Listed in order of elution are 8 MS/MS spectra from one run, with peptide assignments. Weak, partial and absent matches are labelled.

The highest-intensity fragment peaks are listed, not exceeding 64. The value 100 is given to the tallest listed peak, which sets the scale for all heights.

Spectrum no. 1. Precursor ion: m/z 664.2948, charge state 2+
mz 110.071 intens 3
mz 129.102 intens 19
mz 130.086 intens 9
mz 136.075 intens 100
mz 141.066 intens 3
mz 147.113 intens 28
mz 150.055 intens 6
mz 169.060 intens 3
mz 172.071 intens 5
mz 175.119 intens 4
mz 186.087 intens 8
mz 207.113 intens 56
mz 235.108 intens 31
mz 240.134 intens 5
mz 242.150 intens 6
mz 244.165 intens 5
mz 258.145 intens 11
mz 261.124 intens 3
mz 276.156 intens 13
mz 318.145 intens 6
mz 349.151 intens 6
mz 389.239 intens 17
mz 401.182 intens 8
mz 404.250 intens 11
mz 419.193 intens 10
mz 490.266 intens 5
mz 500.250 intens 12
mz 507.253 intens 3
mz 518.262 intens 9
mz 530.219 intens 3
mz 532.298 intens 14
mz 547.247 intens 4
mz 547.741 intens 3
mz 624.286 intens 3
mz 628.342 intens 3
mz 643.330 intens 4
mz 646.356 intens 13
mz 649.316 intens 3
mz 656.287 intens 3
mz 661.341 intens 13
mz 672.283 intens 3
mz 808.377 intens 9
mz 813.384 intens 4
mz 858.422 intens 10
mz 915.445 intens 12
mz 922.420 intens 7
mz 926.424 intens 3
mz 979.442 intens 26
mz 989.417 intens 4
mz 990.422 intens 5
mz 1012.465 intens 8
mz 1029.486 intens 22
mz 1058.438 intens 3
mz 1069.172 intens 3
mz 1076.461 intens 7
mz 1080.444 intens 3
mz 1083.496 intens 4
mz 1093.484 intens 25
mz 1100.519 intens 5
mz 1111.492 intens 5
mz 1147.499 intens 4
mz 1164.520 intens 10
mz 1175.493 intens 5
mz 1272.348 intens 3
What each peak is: 147.11 y1, 276.16 y2, 389.24 y3, 532.30 y4, 661.34 y5, 808.38 y6, 922.42 y7, 979.44 y8, 1093.48 y9, 547.25 y9^2+, 1164.52 y10, 235.11 b2, 349.15 b3, 129.10 y1-18, 130.09 y1-17, 258.15 y2-18, 643.33 y5-18, 858.42 y7-64, 915.45 y8-64, 1029.49 y9-64, 1076.46 y9-17, 1100.52 y10-64, 1147.50 y10-17, 207.11 a2, 172.07 int. NG, 186.09 int. AN, 136.08 imm Y
ID: YANGNM(ox)EE(me)LEK, probability 0.85
Chemical formula: C55H86N14O22S
Precursor error: -0.9 ppm
Share of listed intensity explained: 72%
Bond coverage: 10 of 10
Organism: Prevotella intermedia

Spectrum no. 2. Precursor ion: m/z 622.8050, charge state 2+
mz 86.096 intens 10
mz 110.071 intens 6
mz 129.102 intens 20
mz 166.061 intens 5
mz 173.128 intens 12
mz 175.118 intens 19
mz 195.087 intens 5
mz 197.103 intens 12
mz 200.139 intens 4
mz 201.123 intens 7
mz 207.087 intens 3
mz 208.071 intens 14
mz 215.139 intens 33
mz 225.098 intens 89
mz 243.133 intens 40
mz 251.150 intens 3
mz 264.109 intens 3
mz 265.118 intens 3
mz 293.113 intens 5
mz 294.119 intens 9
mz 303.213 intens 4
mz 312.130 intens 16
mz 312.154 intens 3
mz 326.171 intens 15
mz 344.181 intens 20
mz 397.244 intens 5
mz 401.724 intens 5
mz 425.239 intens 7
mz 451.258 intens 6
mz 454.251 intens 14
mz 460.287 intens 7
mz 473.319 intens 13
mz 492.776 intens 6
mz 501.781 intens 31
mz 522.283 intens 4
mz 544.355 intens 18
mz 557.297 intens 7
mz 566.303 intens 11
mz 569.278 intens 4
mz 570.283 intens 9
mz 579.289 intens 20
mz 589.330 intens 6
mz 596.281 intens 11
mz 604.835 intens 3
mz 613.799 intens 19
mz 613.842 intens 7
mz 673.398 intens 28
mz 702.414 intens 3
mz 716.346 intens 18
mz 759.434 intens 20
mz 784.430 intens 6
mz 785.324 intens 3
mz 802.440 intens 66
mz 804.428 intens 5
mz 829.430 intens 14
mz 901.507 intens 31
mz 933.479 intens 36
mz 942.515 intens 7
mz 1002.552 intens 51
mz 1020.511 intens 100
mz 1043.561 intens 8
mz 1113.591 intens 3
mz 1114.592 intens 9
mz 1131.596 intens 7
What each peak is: 175.12 y1, 460.29 y4, 589.33 y5, 702.41 y6, 759.43 y7, 933.48 y8, 1020.51 y9, 579.29 y10^2+, 225.10 b2, 312.13 b3, 785.32 b7, 570.28 y10-18^2+, 207.09 b2-18, 294.12 b3-18, 197.10 a2, 613.80 p-18^2+, 86.10 imm L/I, 110.07 imm H
ID: SHSC(pam)GLEATLR, probability 0.90
Chemical formula: C50H85N17O18S
Precursor error: -2.0 ppm
Share of listed intensity explained: 39%
Bond coverage: 8 of 10

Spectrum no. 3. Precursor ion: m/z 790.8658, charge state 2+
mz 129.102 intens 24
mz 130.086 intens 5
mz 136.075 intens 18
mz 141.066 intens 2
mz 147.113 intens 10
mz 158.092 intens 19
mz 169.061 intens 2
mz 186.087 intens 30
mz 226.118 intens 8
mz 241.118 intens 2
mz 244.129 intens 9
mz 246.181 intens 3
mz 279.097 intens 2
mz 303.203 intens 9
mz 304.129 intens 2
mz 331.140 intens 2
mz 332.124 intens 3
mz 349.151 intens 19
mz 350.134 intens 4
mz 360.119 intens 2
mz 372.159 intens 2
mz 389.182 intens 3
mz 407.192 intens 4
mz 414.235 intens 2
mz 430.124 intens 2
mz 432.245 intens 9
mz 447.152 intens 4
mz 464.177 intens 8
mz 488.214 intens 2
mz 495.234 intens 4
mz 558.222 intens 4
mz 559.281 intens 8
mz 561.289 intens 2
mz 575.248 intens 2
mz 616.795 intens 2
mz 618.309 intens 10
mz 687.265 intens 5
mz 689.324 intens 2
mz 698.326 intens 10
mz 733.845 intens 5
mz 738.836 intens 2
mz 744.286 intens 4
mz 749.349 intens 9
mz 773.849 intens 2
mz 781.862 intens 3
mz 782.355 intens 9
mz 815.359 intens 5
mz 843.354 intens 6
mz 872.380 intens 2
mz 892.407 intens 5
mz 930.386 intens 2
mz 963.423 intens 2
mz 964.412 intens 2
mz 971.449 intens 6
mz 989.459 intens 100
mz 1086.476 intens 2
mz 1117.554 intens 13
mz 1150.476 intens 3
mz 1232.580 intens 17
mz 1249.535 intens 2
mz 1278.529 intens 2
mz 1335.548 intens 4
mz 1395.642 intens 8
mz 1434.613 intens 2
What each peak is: 147.11 y1, 246.18 y2, 303.20 y3, 432.25 y4, 561.29 y5, 618.31 y6, 749.35 y7, 892.41 y8, 989.46 y9, 495.23 y9^2+, 1117.55 y10, 559.28 y10^2+, 1232.58 y11, 616.80 y11^2+, 1395.64 y12, 698.33 y12^2+, 733.85 y13^2+, 186.09 b2, 349.15 b3, 464.18 b4, 689.32 b6, 963.42 b8, 575.25 b10^2+, 1278.53 b11, 1335.55 b12, 1434.61 b13, 129.10 y1-18, 130.09 y1-17, 414.24 y4-18, 971.45 y9-18, 169.06 b2-17, 331.14 b3-18, 332.12 b3-17, 447.15 b4-17, 815.36 b7-17, 158.09 a2, 781.86 p-18^2+, 782.36 p-17^2+, 241.12 int. PE(me), 244.13 int. DK, 279.10 int. YD, 350.13 int. AYD, 372.16 int. PE(me)M, 407.19 int. YDK, 558.22 int. PE(me)MGE, 687.27 int. PE(me)MGEE, 136.08 imm Y
ID: NAYDKPE(me)MGEEGVK, probability 0.90
Chemical formula: C67H105N17O25S
Precursor error: -1.1 ppm
Share of listed intensity explained: 90%
Bond coverage: 13 of 13

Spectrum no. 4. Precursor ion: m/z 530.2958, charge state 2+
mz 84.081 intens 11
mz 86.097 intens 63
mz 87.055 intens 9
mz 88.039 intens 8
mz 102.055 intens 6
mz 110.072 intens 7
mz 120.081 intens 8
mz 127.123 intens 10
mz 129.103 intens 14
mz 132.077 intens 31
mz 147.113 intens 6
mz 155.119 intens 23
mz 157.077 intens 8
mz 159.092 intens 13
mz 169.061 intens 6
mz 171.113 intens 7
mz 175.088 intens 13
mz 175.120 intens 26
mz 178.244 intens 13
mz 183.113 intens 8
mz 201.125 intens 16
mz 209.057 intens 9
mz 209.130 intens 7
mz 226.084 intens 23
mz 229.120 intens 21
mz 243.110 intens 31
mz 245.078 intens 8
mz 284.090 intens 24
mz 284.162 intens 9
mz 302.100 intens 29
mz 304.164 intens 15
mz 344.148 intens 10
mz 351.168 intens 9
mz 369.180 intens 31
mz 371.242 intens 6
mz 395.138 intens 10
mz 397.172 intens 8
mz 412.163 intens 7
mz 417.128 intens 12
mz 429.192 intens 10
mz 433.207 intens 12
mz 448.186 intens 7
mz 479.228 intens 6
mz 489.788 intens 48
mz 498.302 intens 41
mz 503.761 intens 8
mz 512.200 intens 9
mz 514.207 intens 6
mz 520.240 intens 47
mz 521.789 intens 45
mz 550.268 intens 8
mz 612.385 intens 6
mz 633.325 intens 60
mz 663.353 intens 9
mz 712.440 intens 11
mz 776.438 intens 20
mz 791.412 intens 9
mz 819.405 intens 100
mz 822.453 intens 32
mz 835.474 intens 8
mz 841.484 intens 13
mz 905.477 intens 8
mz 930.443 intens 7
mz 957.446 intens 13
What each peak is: 175.12 y1, 550.27 y4, 663.35 y5, 776.44 y6, 905.48 y7, 155.12 b1, 284.16 b2, 371.24 y3-64, 712.44 y6-64, 841.48 y7-64, 127.12 a1, 498.30 p-64^2+, 521.79 p-17^2+, 84.08 imm K-17, 86.10 imm L/I, 88.04 imm D, 102.06 imm E
ID: (+26)-KEIIDM(ox)LR, probability 0.50

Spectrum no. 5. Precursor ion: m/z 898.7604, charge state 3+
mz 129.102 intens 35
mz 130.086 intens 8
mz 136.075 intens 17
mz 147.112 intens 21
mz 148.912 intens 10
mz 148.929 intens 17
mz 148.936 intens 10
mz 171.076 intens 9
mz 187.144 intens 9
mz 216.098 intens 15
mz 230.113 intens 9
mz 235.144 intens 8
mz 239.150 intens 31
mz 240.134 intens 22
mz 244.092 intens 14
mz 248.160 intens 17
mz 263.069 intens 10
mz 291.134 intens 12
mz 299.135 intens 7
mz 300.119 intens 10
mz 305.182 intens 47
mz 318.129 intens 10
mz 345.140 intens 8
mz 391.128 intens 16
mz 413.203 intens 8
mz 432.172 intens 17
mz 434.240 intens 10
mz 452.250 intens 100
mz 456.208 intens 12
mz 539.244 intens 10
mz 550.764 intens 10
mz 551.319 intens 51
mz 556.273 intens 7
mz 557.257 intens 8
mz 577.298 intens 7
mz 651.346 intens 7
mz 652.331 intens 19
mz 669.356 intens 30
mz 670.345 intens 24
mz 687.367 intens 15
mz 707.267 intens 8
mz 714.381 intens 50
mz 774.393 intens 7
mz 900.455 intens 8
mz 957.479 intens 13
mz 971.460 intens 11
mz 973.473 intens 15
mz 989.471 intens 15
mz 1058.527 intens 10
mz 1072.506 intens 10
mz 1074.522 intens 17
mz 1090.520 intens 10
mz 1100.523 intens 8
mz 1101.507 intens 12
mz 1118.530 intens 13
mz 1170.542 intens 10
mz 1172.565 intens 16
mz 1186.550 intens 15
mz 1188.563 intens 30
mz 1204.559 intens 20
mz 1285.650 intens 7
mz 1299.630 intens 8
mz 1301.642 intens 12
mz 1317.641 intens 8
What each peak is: 147.11 y1, 248.16 y2, 305.18 y3, 452.25 y4, 551.32 y5, 714.38 y6, 989.47 y8, 1090.52 y9, 1204.56 y10, 1317.64 y11, 687.37 b6, 774.39 b7, 1118.53 b10, 129.10 y1-18, 130.09 y1-17, 434.24 y4-18, 971.46 y8-18, 1072.51 y9-18, 1186.55 y10-18, 1299.63 y11-18, 239.15 b2-18, 240.13 b2-17, 456.21 b4-17, 556.27 b5-18, 557.26 b5-17, 669.36 b6-18, 670.35 b6-17, 1100.52 b10-18, 1101.51 b10-17, 550.76 b10-18^2+, 216.10 int. NT, 230.11 int. TQ, 244.09 int. QD, 300.12 int. SET-18, 318.13 int. SET, 345.14 int. TQD, 432.17 int. STQD, 136.08 imm Y
ID: QKSETISTQDMQLNTGW(diox)YVFGTK, probability 0.70

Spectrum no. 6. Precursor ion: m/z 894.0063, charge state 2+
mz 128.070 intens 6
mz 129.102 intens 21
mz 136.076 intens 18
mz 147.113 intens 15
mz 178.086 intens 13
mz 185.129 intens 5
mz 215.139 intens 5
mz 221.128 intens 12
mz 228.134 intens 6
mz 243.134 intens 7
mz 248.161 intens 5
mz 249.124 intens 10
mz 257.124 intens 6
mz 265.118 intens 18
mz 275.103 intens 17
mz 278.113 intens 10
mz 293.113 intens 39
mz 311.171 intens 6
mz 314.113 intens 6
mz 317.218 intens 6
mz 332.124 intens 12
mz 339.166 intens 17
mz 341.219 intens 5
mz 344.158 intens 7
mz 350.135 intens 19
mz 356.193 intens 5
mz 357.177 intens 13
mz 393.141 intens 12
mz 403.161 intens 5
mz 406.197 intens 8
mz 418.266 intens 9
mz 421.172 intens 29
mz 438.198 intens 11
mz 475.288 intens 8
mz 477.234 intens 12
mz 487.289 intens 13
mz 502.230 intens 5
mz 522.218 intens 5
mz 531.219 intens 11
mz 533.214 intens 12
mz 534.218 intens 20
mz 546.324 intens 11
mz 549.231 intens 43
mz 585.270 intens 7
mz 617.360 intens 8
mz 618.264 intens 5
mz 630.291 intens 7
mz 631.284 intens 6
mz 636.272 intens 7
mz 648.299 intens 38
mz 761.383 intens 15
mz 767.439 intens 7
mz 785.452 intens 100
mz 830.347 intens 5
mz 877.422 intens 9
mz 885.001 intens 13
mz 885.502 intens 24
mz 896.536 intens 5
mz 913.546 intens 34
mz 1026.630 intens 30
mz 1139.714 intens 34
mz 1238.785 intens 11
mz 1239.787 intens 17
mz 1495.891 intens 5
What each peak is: 147.11 y1, 317.22 y3, 418.27 y4, 475.29 y5, 546.32 y6, 617.36 y7, 785.45 y9, 913.55 y10, 1026.63 y11, 1139.71 y12, 1238.79 y13, 293.11 b2, 350.14 b3, 421.17 b4, 549.23 b5, 648.30 b6, 761.38 b7, 129.10 y1-18, 767.44 y9-18, 275.10 b2-18, 332.12 b3-18, 403.16 b4-18, 531.22 b5-18, 630.29 b6-18, 178.09 a1, 265.12 a2, 885.00 p-18^2+, 228.13 int. QV, 257.12 int. GAQ, 311.17 int. PAAA, 341.22 int. QVL, 344.16 int. SGAQ, 356.19 int. GAQV, 136.08 imm Y, 885.50 p-18^2+ isotope
ID: (ac)-YSGAQVLLKPAAAGTGLK, probability 0.85
Chemical formula: C81H135N21O24
Precursor error: -0.5 ppm
Share of listed intensity explained: 71%
Bond coverage: 14 of 17
Organism: Prevotella intermedia

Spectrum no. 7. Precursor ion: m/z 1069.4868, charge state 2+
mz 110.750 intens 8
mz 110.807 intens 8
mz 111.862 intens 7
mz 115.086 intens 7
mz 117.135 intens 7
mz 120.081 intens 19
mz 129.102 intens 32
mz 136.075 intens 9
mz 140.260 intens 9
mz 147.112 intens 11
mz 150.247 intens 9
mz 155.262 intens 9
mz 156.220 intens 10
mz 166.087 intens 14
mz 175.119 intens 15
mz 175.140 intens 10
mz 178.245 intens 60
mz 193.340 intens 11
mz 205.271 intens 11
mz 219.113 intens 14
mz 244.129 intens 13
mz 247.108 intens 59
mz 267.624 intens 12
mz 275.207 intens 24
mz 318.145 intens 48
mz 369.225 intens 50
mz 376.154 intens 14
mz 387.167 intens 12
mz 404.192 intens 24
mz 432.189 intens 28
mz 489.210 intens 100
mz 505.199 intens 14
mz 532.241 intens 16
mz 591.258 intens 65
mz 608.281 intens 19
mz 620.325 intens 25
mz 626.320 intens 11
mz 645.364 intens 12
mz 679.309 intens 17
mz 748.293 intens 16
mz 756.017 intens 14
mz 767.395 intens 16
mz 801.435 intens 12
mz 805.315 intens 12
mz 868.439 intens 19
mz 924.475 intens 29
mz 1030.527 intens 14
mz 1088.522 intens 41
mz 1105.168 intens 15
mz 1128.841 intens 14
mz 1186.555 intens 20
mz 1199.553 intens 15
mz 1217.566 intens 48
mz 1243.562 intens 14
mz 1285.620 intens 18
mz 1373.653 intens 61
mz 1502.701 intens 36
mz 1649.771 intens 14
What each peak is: 147.11 y1, 275.21 y2, 620.33 y5, 767.40 y6, 868.44 y7, 1088.52 y9, 1217.57 y10, 1373.65 y12, 1502.70 y13, 1649.77 y14, 247.11 b2, 318.15 b3, 432.19 b4, 489.21 b5, 129.10 y1-18, 1199.55 y10-18, 748.29 b7-17, 805.32 b8-17, 219.11 a2, 404.19 a4, 244.13 int. DK, 120.08 imm F, 136.08 imm Y
ID: (+26)-YGANGFEGVEGYTFTEDKK, probability 0.85
Precursor error: -2.3 ppm
Share of listed intensity explained: 54%
Bond coverage: 13 of 18
Organism: Prevotella intermedia

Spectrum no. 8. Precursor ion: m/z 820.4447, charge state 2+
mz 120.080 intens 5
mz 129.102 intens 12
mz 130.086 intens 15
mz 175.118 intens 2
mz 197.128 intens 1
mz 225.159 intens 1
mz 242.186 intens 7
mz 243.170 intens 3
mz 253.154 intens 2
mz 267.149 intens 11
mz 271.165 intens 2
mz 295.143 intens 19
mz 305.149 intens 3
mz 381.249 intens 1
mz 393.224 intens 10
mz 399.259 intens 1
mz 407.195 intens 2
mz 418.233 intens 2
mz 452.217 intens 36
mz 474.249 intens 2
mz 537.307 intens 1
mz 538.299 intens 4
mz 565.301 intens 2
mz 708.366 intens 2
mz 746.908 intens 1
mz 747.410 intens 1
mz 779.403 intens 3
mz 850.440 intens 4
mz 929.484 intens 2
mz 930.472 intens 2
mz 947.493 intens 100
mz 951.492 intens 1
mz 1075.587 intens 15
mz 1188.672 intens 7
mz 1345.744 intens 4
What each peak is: none
ID: none found

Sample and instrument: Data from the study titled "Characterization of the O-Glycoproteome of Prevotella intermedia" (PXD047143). Sample origin: Prevotella intermedia ATCC 25611 = DSM 20706. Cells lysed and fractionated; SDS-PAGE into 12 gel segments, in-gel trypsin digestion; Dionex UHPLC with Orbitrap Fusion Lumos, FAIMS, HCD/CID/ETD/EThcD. Sample conditions: strain: ATCC 25611. The peptides result from digestion with trypsin. Instrument | Orbitrap Fusion Lumos.